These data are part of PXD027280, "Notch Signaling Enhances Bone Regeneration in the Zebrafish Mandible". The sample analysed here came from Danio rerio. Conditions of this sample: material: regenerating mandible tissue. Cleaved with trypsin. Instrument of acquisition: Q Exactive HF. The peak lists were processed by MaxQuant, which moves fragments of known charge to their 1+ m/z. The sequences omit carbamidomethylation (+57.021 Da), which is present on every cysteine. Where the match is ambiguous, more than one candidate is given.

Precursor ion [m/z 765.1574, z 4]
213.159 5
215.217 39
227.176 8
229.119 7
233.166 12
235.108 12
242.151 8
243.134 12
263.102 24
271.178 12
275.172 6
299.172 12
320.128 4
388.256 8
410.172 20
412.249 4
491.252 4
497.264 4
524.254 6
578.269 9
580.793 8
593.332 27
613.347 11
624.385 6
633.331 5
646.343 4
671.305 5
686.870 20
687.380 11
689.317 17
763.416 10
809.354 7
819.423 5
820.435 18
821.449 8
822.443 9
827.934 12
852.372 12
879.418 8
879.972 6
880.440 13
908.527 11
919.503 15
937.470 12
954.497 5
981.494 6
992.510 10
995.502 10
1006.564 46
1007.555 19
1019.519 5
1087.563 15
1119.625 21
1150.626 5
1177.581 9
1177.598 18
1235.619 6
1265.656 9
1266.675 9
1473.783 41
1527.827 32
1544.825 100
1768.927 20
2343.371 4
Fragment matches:
y2: 275.172
y3: 388.256
y5: 624.385
y8: 908.527
y10: 1150.626
y11: 1265.656
y11++: 633.331
y13++: 763.416
y14++: 827.934
b4: 299.172
b5: 412.249
b12: 1177.598
b18++: 954.497
y14-NH3++: 819.423
b12-NH3++: 580.793
a4: 271.178
First choice: GAGILISHDANQLLEFIDNQGQVHVIQK (high)
Modifications: none
Chemical formula: C135H217N39O42
Mass error: -1.3 ppm
Bond coverage: 11 of 27
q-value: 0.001
From protein: Tubulin--tyrosine ligase (ttl, F1QP95)
Protein's organism: Danio rerio
Order not shown by the fragments: G1-I4, I6-Q12, F16-I17, N19-Q20, G21-V23, H24-V25, Q27-K28